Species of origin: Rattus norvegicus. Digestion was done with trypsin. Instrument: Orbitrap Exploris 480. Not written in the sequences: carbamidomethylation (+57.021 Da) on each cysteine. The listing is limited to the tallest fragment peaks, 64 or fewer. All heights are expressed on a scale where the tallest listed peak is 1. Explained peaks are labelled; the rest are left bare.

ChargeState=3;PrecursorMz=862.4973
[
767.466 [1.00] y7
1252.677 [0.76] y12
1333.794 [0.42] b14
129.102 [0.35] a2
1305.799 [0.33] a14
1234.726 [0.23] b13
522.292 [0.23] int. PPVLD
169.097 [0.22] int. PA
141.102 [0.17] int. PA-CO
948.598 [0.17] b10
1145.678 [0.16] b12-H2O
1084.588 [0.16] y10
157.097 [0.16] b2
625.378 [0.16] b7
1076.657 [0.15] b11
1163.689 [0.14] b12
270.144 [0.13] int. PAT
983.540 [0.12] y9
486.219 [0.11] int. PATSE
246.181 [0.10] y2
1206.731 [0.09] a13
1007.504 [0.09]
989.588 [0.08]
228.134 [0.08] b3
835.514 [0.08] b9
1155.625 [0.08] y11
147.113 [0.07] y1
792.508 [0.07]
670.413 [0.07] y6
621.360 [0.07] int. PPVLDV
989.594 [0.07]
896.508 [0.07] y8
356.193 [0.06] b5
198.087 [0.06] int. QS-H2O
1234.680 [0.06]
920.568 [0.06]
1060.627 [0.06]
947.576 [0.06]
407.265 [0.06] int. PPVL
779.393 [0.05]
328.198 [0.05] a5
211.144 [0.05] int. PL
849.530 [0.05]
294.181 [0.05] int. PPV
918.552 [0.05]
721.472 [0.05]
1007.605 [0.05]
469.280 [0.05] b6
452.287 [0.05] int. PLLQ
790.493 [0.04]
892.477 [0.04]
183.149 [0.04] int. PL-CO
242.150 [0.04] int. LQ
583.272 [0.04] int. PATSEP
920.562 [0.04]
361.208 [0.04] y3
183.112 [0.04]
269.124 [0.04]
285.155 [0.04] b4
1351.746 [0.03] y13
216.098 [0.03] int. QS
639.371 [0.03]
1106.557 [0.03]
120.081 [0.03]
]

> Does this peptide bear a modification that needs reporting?
None to report.

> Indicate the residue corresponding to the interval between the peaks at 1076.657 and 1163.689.
The interval measures 87.032 and matches serine (S), residue mass 87.032.

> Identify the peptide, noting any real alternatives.
GVAGALRPLLQSAVPATSEPPVLDVK
P(correct): 99%

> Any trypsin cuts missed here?
It has none.

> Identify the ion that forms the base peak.
m/z 767.466 = y7; the last 7 residues (PPVLDVK), charge 1+.

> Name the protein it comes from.
Cytochrome b-c1 complex subunit Rieske, mitochondrial (Uqcrfs1, P20788), residues 21 to 46.